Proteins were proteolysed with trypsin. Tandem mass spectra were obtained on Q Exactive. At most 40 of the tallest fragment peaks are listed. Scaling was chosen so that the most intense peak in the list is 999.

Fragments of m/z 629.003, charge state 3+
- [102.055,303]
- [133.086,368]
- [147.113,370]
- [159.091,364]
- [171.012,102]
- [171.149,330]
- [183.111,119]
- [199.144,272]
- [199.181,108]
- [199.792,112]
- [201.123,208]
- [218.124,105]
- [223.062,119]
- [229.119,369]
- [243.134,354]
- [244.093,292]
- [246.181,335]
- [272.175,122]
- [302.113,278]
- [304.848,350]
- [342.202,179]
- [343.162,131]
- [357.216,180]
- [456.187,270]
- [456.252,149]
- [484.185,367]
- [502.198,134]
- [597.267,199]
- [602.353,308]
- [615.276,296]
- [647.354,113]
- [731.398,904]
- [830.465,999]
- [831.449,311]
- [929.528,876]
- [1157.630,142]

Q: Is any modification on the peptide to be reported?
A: The answer is no.

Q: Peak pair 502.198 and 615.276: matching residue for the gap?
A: A difference of 113.078 is observed; it matches leucine or isoleucine (L/I), residue mass 113.084.

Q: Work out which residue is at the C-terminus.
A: Lysine, i.e. K.

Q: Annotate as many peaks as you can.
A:
- y1+, 147.113
- y2+, 246.181
- y5+, 602.353
- y6+, 731.398
- y7+, 830.465
- y8+, 929.528
- y10+, 1157.630
- b4+, 502.198
- b5+, 615.276
- y3-H2O+, 357.216
- b4-H2O+, 484.185
- b5-H2O+, 597.267
- a1+, 102.055
- internal VV-CO, 171.149
- internal VV, 199.144
- internal EV-CO, 201.123
- internal EV, 229.119
- internal IE, 243.134
- internal EN, 244.093
- internal DW, 302.113
- internal IEV, 342.202
- internal VEN, 343.162
- imm W, 159.091

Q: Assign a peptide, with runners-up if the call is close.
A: EADWIIEVVVENLEVK [0.99]

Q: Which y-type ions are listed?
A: y1, y2, y5, y6, y7, y8 and y10.

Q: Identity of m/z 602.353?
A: m/z 602.353 is y5+: the last 5 residues (NLEVK), charge 1+.

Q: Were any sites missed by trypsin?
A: Zero missed sites.

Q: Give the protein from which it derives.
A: Probable 3-hydroxyacyl-CoA dehydrogenase (fadN, O32178), residues 100 to 115.